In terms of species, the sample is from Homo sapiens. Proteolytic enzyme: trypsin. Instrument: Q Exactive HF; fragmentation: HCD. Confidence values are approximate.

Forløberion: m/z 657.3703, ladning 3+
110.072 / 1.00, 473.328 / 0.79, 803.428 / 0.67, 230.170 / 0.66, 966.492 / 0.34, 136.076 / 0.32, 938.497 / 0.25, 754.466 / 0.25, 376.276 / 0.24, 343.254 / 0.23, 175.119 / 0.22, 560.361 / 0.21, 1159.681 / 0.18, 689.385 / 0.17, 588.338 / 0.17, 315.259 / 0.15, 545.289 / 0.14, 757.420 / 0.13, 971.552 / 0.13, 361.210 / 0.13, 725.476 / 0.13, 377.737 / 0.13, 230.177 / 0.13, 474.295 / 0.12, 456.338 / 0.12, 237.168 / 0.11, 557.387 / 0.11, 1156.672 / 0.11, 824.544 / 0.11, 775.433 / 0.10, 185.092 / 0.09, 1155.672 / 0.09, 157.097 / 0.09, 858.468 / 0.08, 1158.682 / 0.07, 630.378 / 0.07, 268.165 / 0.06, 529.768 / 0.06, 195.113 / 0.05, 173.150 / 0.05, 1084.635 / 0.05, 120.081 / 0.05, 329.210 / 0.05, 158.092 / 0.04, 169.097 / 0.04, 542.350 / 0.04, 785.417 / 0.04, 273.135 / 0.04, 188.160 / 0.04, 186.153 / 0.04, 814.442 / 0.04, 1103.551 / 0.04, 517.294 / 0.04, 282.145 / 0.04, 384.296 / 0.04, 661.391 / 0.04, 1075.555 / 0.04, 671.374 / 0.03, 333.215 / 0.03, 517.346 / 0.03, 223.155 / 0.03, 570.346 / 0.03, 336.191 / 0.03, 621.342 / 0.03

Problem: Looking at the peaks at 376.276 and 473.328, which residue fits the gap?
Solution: That is a gap of 97.052, so it matches proline (P) (residue mass 97.053).

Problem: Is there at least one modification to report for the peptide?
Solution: Yes, as follows: a TMT 6/10/11-plex tag on the N-terminus and a TMT 6/10/11-plex tag on K13.

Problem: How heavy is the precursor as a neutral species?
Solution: Evaluating 3 × (m/z − 1.00728) gives 1969.089 Da.

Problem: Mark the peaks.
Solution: 110.072 [imm. H], 136.076 [imm. Y], 157.097 [internal-PS-CO], 185.092 [internal-PS], 195.113 [internal-PP], 230.170 [whole tag], 237.168 [y2++], 282.145 [internal-PPS], 329.210 [y4++], 333.215 [a1], 361.210 [b1], 376.276 [y1], 377.737 [y5++], 473.328 [y2], 474.295 [b2], 542.350 [y3-H2O], 560.361 [y3], 588.338 [b3], 661.391 [a4], 671.374 [b4-H2O], 689.385 [b4], 754.466 [y5], 775.433 [a5], 785.417 [b5-H2O], 803.428 [b5], 938.497 [a6], 966.492 [b6], 1075.555 [a7], 1103.551 [b7]

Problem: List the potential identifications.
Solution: (tmt)-MLNTNYHLPPSPK(tmt)
Confidence in the match: 99%

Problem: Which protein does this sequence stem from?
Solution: ATP synthase F(0) complex subunit 8 (MT-ATP8, P03928), residues 28 to 40.

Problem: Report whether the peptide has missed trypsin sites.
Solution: No.